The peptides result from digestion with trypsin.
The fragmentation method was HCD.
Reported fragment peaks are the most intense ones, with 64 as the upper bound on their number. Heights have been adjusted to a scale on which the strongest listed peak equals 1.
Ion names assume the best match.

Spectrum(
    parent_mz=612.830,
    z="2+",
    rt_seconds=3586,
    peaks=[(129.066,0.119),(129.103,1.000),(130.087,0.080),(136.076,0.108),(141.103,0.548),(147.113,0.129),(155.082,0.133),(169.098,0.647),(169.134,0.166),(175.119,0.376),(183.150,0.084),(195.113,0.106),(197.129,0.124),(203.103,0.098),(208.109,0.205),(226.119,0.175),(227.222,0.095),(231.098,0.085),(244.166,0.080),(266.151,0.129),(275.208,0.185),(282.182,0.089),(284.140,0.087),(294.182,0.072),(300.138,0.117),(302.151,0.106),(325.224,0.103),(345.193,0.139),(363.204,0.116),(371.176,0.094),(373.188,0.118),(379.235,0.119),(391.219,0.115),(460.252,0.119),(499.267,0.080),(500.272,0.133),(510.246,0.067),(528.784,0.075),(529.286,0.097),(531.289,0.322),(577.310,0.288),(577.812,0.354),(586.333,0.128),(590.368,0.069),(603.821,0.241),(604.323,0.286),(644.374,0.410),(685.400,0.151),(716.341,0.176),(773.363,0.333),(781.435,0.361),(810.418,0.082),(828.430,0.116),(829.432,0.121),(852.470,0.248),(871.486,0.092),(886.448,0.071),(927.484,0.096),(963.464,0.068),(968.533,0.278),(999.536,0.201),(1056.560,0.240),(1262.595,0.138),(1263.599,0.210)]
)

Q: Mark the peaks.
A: 175.12 [y1] | 460.25 [y4] | 531.29 [y5] | 644.37 [y6] | 781.44 [y7] | 391.22 [y7(2+)] | 852.47 [y8] | 999.54 [y9] | 500.27 [y9(2+)] | 1056.56 [y10] | 528.78 [y10(2+)] | 577.31 [y11(2+)] | 169.10 [b2] | 226.12 [b3] | 373.19 [b4] | 208.11 [b3-H2O] | 141.10 [a2] | 345.19 [a4] | 603.82 [parent-H2O(2+)] | 129.07 [AG internal] | 155.08 [PG internal] | 302.15 [PGF internal] | 510.25 [PGFAH internal] | 529.29 [y10(2+) 13C] | 577.81 [y11(2+) 13C] | 604.32 [parent-H2O(2+) 13C]

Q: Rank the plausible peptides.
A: {"APGFAHLAGLDR": "99%"}

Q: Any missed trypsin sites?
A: No missed cleavages.

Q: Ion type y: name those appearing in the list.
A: y1, y4, y5, y6, y7, y8, y9, y10 and y11.

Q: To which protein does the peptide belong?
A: NADH dehydrogenase [ubiquinone] iron-sulfur protein 2, mitochondrial (ndufs2, F1Q4N4), residues 427 to 438.